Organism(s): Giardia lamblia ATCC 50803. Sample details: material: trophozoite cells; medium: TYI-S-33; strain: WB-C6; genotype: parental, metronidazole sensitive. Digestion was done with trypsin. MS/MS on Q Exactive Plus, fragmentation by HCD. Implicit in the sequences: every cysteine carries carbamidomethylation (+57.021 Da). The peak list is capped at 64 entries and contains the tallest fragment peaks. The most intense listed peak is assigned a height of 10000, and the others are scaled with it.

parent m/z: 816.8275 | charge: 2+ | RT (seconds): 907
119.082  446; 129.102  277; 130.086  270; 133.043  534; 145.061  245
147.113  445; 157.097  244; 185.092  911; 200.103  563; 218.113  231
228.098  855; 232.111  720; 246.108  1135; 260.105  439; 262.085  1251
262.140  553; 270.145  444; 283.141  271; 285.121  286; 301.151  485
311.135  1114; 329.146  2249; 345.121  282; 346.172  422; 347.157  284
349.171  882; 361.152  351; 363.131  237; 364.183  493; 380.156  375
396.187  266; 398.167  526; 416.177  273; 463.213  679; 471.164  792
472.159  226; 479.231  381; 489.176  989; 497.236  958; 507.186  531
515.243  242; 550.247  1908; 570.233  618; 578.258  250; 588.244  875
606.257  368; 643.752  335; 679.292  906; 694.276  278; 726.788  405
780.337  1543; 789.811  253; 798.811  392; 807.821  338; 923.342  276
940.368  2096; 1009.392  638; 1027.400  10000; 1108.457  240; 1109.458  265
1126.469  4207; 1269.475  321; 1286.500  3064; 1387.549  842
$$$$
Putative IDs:
  SGTTCVSCTESNSDK: very high, 99%
PTMs: only the fixed ones; From protein: VSP with INR (GL50803_0014586, A0A644F893); Residues: 635-649; Neutral mass: 1631.640 Da; Residues the ladder does not order: S1-G2
Marked peaks:
147.11	y1
262.14	y2
349.17	y3
463.21	y4
550.25	y5
679.29	y6
780.34	y7
940.37	y8
1027.40	y9
1126.47	y10
1286.50	y11
643.75	y11(2+)
1387.55	y12
694.28	y12(2+)
145.06	b2
246.11	b3
347.16	b4
507.19	b5
606.26	b6
129.10	y1-H2O
130.09	y1-NH3
923.34	y8-NH3
1009.39	y9-H2O
1108.46	y10-H2O
1269.48	y11-NH3
228.10	b3-H2O
329.15	b4-H2O
489.18	b5-H2O
588.24	b6-H2O
218.11	a3
578.26	a6
807.82	precursor-H2O(2+)
232.11	int. CV-CO
260.11	int. CV
262.09	int. TC
345.12	int. TTC-H2O
361.15	int. TCV
363.13	int. TTC
133.04	immonium C(cam)
1109.46	y10-H2O M+1